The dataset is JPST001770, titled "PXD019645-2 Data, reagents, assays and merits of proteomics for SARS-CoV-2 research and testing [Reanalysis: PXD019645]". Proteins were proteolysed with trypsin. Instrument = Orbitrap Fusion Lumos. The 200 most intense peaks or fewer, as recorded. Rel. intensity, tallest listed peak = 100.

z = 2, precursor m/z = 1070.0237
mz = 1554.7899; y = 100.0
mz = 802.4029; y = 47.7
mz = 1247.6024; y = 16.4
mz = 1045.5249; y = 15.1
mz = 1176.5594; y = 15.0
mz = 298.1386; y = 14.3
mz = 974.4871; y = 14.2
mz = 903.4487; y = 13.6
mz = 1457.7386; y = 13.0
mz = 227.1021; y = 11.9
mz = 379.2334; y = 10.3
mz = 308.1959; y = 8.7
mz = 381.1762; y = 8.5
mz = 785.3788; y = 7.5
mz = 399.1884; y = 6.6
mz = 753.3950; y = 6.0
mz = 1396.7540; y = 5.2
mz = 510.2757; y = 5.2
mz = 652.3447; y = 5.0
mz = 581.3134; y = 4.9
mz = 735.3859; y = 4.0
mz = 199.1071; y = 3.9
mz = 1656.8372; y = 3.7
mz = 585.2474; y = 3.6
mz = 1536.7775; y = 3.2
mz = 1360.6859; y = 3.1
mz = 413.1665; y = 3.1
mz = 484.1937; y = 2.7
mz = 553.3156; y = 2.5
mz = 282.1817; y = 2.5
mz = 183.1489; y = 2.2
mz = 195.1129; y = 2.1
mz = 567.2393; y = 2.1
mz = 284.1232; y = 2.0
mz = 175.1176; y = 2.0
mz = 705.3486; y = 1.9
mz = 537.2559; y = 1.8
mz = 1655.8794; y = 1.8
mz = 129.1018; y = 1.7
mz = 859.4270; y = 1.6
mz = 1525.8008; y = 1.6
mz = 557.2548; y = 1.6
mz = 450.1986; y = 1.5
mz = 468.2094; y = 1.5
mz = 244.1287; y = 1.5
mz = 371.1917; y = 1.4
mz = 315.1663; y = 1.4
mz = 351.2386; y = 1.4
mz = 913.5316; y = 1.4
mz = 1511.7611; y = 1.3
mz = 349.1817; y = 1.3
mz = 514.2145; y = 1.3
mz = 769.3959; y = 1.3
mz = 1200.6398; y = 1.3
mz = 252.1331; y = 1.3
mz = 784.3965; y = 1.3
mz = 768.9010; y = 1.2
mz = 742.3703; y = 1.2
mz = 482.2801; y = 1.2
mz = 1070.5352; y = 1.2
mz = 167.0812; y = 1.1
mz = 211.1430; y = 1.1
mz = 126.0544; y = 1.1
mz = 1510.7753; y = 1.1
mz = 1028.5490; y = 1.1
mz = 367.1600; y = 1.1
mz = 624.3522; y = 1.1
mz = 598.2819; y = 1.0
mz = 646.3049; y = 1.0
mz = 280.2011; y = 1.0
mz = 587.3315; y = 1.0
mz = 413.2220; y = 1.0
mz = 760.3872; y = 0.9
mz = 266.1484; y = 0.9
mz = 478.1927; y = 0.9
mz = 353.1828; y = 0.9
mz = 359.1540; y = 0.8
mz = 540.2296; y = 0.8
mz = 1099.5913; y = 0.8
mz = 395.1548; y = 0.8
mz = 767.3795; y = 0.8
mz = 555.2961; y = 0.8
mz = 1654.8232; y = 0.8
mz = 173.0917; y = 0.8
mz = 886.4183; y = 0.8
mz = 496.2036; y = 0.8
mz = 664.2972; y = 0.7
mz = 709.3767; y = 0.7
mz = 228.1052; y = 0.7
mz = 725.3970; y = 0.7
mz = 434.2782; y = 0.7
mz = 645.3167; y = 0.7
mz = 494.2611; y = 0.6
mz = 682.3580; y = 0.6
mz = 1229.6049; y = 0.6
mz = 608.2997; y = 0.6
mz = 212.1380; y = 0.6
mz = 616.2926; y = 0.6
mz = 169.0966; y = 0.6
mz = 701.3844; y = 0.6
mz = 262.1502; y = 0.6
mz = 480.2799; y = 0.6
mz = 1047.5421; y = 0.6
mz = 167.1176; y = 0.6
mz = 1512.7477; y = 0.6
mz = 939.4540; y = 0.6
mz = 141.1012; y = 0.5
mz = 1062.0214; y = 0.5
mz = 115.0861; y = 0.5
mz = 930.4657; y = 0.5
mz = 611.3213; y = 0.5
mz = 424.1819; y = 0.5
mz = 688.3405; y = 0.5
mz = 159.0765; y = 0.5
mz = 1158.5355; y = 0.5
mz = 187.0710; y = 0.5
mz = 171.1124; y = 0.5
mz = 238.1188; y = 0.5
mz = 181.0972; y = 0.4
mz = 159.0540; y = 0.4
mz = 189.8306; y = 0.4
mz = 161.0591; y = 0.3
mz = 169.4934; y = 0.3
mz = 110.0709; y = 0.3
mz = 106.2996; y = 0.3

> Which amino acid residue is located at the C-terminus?
It is arginine (R).

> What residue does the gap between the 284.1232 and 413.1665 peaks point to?
The gap amounts to 129.0433; the matching residue is glutamate (E) at residue mass 129.0426.

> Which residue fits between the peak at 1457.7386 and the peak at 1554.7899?
Taking the difference yields 97.0513, in agreement with proline (P), residue mass 97.0528.

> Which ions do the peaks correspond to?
{"141.1012": "internal AP-CO", "159.0765": "a2", "167.1176": "internal PP-CO", "169.0966": "internal AP", "171.1124": "internal TP-CO", "173.0917": "internal AT", "175.1176": "y1", "181.0972": "internal TP-H2O", "183.1489": "internal PI-CO", "187.0710": "b2", "195.1129": "internal PP", "199.1071": "internal TP", "211.1430": "internal PI", "227.1021": "internal PE", "228.1052": "internal PE isotope", "244.1287": "internal AAT", "262.1502": "y2", "266.1484": "internal PPA", "282.1817": "internal PIA", "284.1232": "b3", "298.1386": "internal APE", "308.1959": "internal PPI", "349.1817": "y3", "353.1828": "internal PPAS", "379.2334": "internal PPIA", "395.1548": "b4-H2O", "399.1884": "internal PEAT", "413.1665": "b4", "413.2220": "internal PIAM", "510.2757": "internal PPIAM", "537.2559": "y5", "555.2961": "internal PIAMAA", "557.2548": "a6", "567.2393": "b6-H2O", "581.3134": "internal PPIAMA", "585.2474": "b6", "608.2997": "y6", "664.2972": "b7-H2O", "705.3486": "y7", "784.3965": "y8-H2O", "785.3788": "y8-NH3", "802.4029": "y8", "886.4183": "y9-NH3", "903.4487": "y9", "974.4871": "y10", "1045.5249": "y11", "1176.5594": "y12", "1247.6024": "y13", "1360.6859": "y14", "1457.7386": "y15", "1536.7775": "y16-H2O", "1554.7899": "y16"}

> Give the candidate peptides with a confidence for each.
DAPEATPPIAMAATPPASTSSR
Probability: 0.99

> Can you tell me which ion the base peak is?
That's y16 at m/z 1554.7899, in other words the last 16 residues (PPIAMAATPPASTSSR), charge 1+.

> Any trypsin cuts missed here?
No missed cleavages.

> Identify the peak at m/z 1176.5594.
The ion observed at m/z 1176.5594 is y12. It represents the last 12 residues (MAATPPASTSSR), charge 1+.

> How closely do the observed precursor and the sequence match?
Calculation gives m/z 1070.0230, hence an error of +0.7 ppm.